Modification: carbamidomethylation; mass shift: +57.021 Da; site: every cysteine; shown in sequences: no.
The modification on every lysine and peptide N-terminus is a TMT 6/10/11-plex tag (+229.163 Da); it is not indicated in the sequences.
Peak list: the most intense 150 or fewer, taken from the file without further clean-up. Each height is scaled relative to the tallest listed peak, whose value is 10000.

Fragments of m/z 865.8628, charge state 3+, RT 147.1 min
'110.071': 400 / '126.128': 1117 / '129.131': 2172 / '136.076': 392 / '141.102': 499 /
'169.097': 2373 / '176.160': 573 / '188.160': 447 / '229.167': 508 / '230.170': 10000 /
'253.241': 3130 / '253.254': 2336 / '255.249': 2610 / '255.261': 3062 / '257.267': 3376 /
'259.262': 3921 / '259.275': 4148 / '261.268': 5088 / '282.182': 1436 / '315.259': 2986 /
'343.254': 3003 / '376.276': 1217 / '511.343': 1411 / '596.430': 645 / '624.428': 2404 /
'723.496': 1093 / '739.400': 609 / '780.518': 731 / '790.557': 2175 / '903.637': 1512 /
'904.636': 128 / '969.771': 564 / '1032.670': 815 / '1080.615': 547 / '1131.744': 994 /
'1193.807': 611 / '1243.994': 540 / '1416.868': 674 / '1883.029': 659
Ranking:
1) LPAIVGNEGVGEVVEIGKK [firm]
Chemical formula: C109[13C]12H206N25[15N]3O33 | Mass error: +1.9 ppm | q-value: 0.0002 | Source protein: Enoyl-[acyl-carrier-protein] reductase, mitochondrial (MGAL_10B024490, A0A8B6ETE7) | Location: 95-113
Ion assignments: [(126.128, "tag reporter"), (129.131, "tag reporter"), (230.170, "whole tag"), (282.182, "PAI internal"), (315.259, "a1"), (343.254, "b1"), (376.276, "y1"), (511.343, "b3"), (596.430, "a4"), (624.428, "b4"), (723.496, "b5"), (780.518, "b6"), (790.557, "y3"), (903.637, "y4"), (904.636, "y4+i"), (1032.670, "y5"), (1080.615, "b9"), (1131.744, "y6"), (1416.868, "y9")]

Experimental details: The sample under study is from Mytilus galloprovincialis. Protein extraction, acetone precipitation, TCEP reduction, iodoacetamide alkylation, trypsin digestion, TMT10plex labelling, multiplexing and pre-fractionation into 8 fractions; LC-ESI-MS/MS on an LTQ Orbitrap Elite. Experimental condition: material: oocytes; multiplexed conditions: seawater control, DMSO 1.5 M, ethylene glycol 1.5 M, each cryoprotectant with flash freezing or monitored slow freezing; fraction: 6. Peptides were generated by digestion with trypsin. Spectrometer: LTQ Orbitrap Elite.